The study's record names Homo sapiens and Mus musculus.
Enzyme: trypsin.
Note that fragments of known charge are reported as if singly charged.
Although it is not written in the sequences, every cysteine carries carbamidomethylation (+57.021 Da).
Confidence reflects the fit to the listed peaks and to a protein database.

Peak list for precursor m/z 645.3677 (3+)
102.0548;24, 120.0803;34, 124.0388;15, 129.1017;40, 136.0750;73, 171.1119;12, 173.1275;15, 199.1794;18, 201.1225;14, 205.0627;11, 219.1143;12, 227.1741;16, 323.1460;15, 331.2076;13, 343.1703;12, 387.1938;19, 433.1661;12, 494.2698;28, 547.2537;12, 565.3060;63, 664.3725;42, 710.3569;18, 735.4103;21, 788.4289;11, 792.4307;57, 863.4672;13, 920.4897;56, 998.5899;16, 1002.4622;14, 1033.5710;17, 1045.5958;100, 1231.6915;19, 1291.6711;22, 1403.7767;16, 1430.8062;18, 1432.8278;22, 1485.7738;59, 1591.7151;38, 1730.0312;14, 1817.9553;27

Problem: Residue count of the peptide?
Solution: Length: 20 residues.

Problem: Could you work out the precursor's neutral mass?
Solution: Computed: 1933.081 Da. Method: (m/z − 1.00728) × 3.

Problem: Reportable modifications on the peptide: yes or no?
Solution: Yes. Reportable: oxidation on M2.

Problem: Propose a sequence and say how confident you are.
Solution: GM[Oxidation]GTALKLLLGAGAVAYGVR
Estimated probability: 99%

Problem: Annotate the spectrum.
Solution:
ion	m/z
Y immonium	136.0750
int LG	171.1119
int LL-CO	199.1794
b_2+	205.0627
int LL	227.1741
y_3+	331.2076
y_4+	494.2698
b_6+	547.2537
y_5+	565.3060
y_6+	664.3725
y_7+	735.4103
b_8+	788.4289
y_8+	792.4307
y_9+	863.4672
y_10+	920.4897
y_11+	1033.5710
y_18+	1730.0312

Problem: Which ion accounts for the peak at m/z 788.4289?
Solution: m/z 788.4289 is labelled b_8+, which refers to the first 8 residues (GMGTALKL), charge 1+.

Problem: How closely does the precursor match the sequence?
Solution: Computed m/z 645.3679, giving -0.3 ppm error.

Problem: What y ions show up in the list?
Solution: y3, y4, y5, y6, y7, y8, y9, y10, y11 and y18.